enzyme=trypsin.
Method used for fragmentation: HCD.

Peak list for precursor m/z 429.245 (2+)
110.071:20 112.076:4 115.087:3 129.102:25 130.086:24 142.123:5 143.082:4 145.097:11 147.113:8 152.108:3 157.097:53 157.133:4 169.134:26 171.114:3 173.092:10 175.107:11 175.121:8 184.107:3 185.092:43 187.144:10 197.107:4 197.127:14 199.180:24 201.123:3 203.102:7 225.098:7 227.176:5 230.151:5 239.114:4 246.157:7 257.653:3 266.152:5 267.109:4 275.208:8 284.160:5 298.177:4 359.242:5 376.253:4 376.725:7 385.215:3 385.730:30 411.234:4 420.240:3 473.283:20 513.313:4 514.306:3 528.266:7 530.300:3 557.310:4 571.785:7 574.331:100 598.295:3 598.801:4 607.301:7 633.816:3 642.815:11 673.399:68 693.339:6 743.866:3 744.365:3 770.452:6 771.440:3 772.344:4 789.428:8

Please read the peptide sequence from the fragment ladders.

The uncharged mass of the precursor at m/z 429.245 (2+) is 856.475 Da.

y ions: C-terminus first, starting mass water plus a proton (19.018):
y1 175.121: +156.103 = R
y2 246.157: +71.036 = A
y3 359.242: +113.085 = L/I
y4 473.283: +114.041 = N
y5 574.331: +101.048 = T
y6 673.399: +99.068 = V
y7 770.452: +97.053 = P
From the end of the y ladder to the whole peptide (MH+): 87.03 = S

We read the b series from the N-terminus, starting from a proton (1.007):
b2 185.092: +184.085 = a gap that could be P + S
b3 284.160: +99.068 = V

The matched sequence, SPVTNIAR, has a theoretical mass of 856.477 Da. The masses do not tell L from I, so that choice is not read from the ladders.

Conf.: 0.99
Peak labels: 175.12: y1, 246.16: y2, 359.24: y3, 473.28: y4, 574.33: y5, 673.40: y6, 770.45: y7, 385.73: y7(2+), 185.09: b2, 284.16: b3, 557.31: y5-NH3, 376.73: y7-H2O(2+), 266.15: b3-H2O, 157.10: a2, 420.24: precursor-H2O(2+), 169.13: PV-CO internal, 197.13: PV internal, 201.12: VT internal, 298.18: PVT internal